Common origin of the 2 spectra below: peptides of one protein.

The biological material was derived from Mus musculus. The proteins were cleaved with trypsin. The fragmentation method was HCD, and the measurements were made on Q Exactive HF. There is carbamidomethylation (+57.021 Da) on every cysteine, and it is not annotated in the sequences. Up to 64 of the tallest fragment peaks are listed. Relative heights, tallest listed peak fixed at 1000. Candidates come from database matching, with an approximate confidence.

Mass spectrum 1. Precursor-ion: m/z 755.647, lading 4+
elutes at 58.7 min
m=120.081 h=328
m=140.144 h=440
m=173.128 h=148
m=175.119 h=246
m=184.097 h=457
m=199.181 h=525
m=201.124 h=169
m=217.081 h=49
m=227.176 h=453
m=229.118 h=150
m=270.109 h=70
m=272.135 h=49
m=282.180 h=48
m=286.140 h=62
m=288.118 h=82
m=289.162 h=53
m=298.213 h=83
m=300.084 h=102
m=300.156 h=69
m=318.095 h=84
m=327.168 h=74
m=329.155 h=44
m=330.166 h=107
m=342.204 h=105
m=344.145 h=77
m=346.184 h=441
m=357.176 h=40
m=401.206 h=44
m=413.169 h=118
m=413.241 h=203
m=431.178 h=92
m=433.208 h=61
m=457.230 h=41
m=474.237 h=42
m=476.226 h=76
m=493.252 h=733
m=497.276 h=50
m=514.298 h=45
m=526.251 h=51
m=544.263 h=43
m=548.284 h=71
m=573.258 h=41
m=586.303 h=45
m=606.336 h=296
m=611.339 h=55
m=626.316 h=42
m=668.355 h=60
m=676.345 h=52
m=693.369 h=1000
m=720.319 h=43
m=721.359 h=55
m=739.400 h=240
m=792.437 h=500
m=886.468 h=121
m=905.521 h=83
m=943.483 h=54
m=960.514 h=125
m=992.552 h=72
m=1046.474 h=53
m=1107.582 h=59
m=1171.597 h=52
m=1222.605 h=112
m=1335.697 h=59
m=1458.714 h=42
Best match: LLADPTGAFGK[Succinyl]ATDLLLDDSLVSLFGNR [99%]
Labelled peaks:
m=120.081 h=328 immonium F
m=140.144 h=440 ?
m=173.128 h=148 internal SL-CO
m=175.119 h=246 y1
m=184.097 h=457 ?
m=199.181 h=525 a2
m=201.124 h=169 internal SL
m=217.081 h=49 internal TD
m=227.176 h=453 b2
m=229.118 h=150 internal DL
m=270.109 h=70 internal ATD-H2O
m=272.135 h=49 y2-NH3
m=282.180 h=48 ?
m=286.140 h=62 internal GK[Succinyl]
m=288.118 h=82 internal ATD
m=289.162 h=53 y2
m=298.213 h=83 b3
m=300.084 h=102 internal DDS-H2O
m=300.156 h=69 internal K[Succinyl]A
m=318.095 h=84 internal DDS
m=327.168 h=74 internal PTGA
m=329.155 h=44 y3-NH3
m=330.166 h=107 internal TDL
m=342.204 h=105 internal DLL
m=344.145 h=77 internal LDD
m=346.184 h=441 y3
m=357.176 h=40 internal GK[Succinyl]A
m=401.206 h=44 internal K[Succinyl]AT
m=413.169 h=118 ?
m=413.241 h=203 b4
m=431.178 h=92 internal LDDS
m=433.208 h=61 internal FGK[Succinyl]
m=457.230 h=41 internal LLDD
m=474.237 h=42 internal PTGAF
m=476.226 h=76 y4-NH3
m=493.252 h=733 y4
m=497.276 h=50 ?
m=514.298 h=45 ?
m=526.251 h=51 ?
m=544.263 h=43 ?
m=548.284 h=71 ?
m=573.258 h=41 ?
m=586.303 h=45 b11(2+)
m=606.336 h=296 y5
m=611.339 h=55 b6
m=626.316 h=42 ?
m=668.355 h=60 ?
m=676.345 h=52 y6-NH3
m=693.369 h=1000 y6
m=720.319 h=43 ?
m=721.359 h=55 ?
m=739.400 h=240 b8
m=792.437 h=500 y7
m=886.468 h=121 b9
m=905.521 h=83 y8
m=943.483 h=54 b10
m=960.514 h=125 ?
m=992.552 h=72 y9
m=1046.474 h=53 ?
m=1107.582 h=59 y10
m=1171.597 h=52 b11
m=1222.605 h=112 y11
m=1335.697 h=59 y12
m=1458.714 h=42 b14

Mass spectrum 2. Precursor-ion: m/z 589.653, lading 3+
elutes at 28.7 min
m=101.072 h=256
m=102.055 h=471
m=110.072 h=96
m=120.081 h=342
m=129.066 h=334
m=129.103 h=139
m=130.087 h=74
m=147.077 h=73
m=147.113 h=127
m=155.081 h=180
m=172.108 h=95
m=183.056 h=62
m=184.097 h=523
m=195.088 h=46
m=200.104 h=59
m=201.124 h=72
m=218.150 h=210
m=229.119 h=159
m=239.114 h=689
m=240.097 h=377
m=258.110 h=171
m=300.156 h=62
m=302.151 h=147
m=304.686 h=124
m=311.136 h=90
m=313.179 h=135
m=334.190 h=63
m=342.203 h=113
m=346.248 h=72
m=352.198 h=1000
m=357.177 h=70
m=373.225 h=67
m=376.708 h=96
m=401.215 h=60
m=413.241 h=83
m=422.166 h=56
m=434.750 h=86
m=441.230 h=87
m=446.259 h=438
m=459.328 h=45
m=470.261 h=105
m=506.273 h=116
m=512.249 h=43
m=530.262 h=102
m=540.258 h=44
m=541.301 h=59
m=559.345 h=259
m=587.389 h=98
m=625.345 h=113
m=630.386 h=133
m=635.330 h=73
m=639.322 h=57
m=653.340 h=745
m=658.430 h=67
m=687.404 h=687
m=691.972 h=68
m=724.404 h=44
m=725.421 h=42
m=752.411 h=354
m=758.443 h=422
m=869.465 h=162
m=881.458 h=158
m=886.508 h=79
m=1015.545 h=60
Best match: THLPGFVEQAGALK[Succinyl]AK [99%]
Labelled peaks:
m=101.072 h=256 immonium Q
m=102.055 h=471 immonium E
m=110.072 h=96 immonium H
m=120.081 h=342 immonium F
m=129.066 h=334 internal AG
m=129.103 h=139 y1-H2O
m=130.087 h=74 y1-NH3
m=147.077 h=73 ?
m=147.113 h=127 y1
m=155.081 h=180 internal PG
m=172.108 h=95 internal QA-CO
m=183.056 h=62 ?
m=184.097 h=523 ?
m=195.088 h=46 ?
m=200.104 h=59 internal QA
m=201.124 h=72 y2-NH3
m=218.150 h=210 y2
m=229.119 h=159 internal VE
m=239.114 h=689 b2
m=240.097 h=377 internal EQ-H2O
m=258.110 h=171 internal EQ
m=300.156 h=62 internal K[Succinyl]A
m=302.151 h=147 internal PGF
m=304.686 h=124 ?
m=311.136 h=90 ?
m=313.179 h=135 ?
m=334.190 h=63 b3-H2O
m=342.203 h=113 internal LK[Succinyl]
m=346.248 h=72 ?
m=352.198 h=1000 b3
m=357.177 h=70 internal VEQ
m=373.225 h=67 ?
m=376.708 h=96 b7(2+)
m=401.215 h=60 ?
m=413.241 h=83 internal ALK[Succinyl]
m=422.166 h=56 ?
m=434.750 h=86 ?
m=441.230 h=87 b8(2+)
m=446.259 h=438 y3
m=459.328 h=45 ?
m=470.261 h=105 internal GALK[Succinyl]
m=506.273 h=116 b5
m=512.249 h=43 ?
m=530.262 h=102 internal PGFVE
m=540.258 h=44 ?
m=541.301 h=59 ?
m=559.345 h=259 y4
m=587.389 h=98 ?
m=625.345 h=113 a6
m=630.386 h=133 y5
m=635.330 h=73 b6-H2O
m=639.322 h=57 ?
m=653.340 h=745 b6
m=658.430 h=67 ?
m=687.404 h=687 y6
m=691.972 h=68 ?
m=724.404 h=44 ?
m=725.421 h=42 ?
m=752.411 h=354 b7
m=758.443 h=422 y7
m=869.465 h=162 y8-NH3
m=881.458 h=158 b8
m=886.508 h=79 y8
m=1015.545 h=60 y9

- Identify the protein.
  Peroxiredoxin-5, mitochondrial (Prdx5, P99029).

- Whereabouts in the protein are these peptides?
  THLPGFVEQAGALKAK (99-114), LLADPTGAFGKATDLLLDDSLVSLFGNR (145-172).

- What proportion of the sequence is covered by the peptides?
  Together they cover 44 out of 210 residues (21%).